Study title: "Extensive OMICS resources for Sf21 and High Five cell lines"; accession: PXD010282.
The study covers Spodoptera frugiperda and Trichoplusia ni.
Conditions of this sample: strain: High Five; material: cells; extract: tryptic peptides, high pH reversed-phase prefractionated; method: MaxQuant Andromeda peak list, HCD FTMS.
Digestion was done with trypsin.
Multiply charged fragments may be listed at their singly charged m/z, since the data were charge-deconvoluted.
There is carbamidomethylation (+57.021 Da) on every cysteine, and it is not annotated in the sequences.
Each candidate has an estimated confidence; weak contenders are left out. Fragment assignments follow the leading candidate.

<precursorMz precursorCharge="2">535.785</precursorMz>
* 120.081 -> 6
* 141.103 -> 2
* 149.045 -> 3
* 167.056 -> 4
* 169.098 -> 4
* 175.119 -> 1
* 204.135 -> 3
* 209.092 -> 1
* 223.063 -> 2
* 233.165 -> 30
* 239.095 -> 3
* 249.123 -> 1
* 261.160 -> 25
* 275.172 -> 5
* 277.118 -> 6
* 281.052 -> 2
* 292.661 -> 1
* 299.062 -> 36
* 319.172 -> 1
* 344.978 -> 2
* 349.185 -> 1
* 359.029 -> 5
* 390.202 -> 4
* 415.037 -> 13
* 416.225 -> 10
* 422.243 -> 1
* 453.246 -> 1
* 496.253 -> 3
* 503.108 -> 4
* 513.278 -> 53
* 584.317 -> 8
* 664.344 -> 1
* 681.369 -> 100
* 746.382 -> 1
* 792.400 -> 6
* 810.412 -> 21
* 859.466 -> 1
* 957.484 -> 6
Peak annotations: {"F immonium": 120.081, "int. PA-CO": 141.103, "int. PA": 169.098, "y1": 175.119, "a2": 233.165, "int. FE-CO": 249.123, "b2": 261.160, "int. FE": 277.118, "y6++": 292.661, "y3": 319.172, "b3": 390.202, "y4": 416.225, "y5-NH3": 496.253, "y5": 513.278, "y6": 584.317, "y7-NH3": 664.344, "y7": 681.369, "y8-H2O": 792.400, "y8": 810.412, "y9": 957.484}
Proposed sequence: IFEPAPPGSR
How sure: confident
Close rivals: none found
Mods: none
Monoisotopic mass: 1069.5556 Da
Explained intensity: 76%
Backbone bonds with an ion: 8 of 9
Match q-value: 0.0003
Measured neutral mass: 1069.555 Da